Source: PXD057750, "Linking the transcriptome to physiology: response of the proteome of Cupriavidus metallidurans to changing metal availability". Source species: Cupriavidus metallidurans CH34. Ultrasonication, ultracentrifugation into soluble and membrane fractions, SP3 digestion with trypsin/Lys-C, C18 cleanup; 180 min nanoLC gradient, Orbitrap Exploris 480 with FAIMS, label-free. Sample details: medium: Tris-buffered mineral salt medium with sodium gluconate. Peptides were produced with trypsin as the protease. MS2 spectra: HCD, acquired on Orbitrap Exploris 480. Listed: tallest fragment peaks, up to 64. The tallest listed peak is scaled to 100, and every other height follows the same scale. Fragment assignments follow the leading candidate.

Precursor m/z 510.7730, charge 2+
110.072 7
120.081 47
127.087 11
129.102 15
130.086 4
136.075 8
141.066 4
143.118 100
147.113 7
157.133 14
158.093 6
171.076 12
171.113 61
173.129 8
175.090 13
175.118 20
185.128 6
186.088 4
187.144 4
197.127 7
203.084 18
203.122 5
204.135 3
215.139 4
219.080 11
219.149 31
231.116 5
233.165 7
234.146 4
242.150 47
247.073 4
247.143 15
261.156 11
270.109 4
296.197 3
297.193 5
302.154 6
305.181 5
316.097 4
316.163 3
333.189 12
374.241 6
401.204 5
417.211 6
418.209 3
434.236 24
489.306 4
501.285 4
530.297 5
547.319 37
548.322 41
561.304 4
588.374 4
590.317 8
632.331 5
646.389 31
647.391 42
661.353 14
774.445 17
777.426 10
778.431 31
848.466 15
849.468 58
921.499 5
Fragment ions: 147.113 is y1, 204.135 is y2, 305.181 is y3, 489.306 is y5, 588.374 is y6, 247.073 is b2, 129.102 is y1-18, 130.086 is y1-17, 316.097 is b3-18, 219.080 is a2
Hits: {"DMSVVALTGK": "highly likely"}
Mods: none
Calculated monoisotopic mass: 1019.5321 Da
Mass error: -0.7 ppm
Backbone bonds with an ion: 6 of 9
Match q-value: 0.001
Measured neutral mass: 1019.531 Da
Order taken from the database: D1-M2, S3-V4, A6-L7
Apparently also in the isolation window: GIAMVLTGTR (2+, m/z 509.79): 171.113 is b2, 175.118 is y1, 242.150 is b3, 333.189 is y3, 434.236 is y4, 547.319 is y5, 646.389 is y6, 777.426 is y7, 848.466 is y8